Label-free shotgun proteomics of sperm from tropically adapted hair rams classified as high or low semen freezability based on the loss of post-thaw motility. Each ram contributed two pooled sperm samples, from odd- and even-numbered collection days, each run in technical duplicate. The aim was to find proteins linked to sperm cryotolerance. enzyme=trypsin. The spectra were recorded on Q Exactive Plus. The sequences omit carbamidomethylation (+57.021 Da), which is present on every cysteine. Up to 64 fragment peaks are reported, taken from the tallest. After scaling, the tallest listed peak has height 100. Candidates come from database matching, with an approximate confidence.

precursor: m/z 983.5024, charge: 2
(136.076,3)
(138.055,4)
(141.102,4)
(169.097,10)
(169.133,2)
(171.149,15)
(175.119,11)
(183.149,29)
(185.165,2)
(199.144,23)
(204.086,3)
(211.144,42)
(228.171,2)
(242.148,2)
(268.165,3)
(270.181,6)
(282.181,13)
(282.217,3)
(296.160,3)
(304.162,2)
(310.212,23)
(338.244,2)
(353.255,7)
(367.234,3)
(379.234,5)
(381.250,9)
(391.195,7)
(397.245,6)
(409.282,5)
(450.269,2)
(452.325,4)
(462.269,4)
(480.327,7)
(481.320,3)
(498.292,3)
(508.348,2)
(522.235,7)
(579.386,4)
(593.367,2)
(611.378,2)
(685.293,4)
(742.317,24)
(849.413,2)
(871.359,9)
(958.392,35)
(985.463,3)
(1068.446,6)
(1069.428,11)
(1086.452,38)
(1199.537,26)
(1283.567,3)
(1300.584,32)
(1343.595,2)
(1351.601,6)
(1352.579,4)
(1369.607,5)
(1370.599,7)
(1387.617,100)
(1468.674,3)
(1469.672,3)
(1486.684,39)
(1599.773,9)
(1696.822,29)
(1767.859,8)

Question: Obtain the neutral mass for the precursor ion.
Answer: 1964.990 Da, where the mass equals 2 times (m/z − 1.00728).

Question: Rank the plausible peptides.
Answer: VVAPLVSTLQSEGYMSER, confident, 99%

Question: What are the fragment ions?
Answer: 1387.617 is y12; 211.144 is int. PL; 1486.684 is y13; 1086.452 is y9; 958.392 is y8; 1300.584 is y11; 1696.822 is y15; 183.149 is int. PL-CO; 1199.537 is y10; 742.317 is y6; 310.212 is int. PLV; 199.144 is b2; 171.149 is a2; 282.181 is int. APL; 175.119 is y1; 1069.428 is y9-NH3; 169.097 is int. AP; 1599.773 is y14; 871.359 is y7; 381.250 is int. VAPL; 1767.859 is y16; 391.195 is y3; 1370.599 is y12-NH3; 522.235 is y4; 397.245 is int. PLVS; 270.181 is b3; 1068.446 is y9-H2O; 1369.607 is y12-H2O; 579.386 is b6; 141.102 is int. AP-CO; 685.293 is y5; 367.234 is b4; 1469.672 is y13-H2O iso1; 1468.674 is y13-H2O; 136.076 is Y immonium; 498.292 is int. PLVST; 268.165 is int. VAP; 1283.567 is y11-NH3; 611.378 is int. PLVSTL; 304.162 is y2; 242.148 is int. LQ

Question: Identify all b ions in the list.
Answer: b2, b3, b4 and b6.

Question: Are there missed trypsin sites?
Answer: It has none.

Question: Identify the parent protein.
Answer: Golgi associated RAB2 interactor family member 3 (GARIN3, A0AC11CAZ1), residues 379 to 396.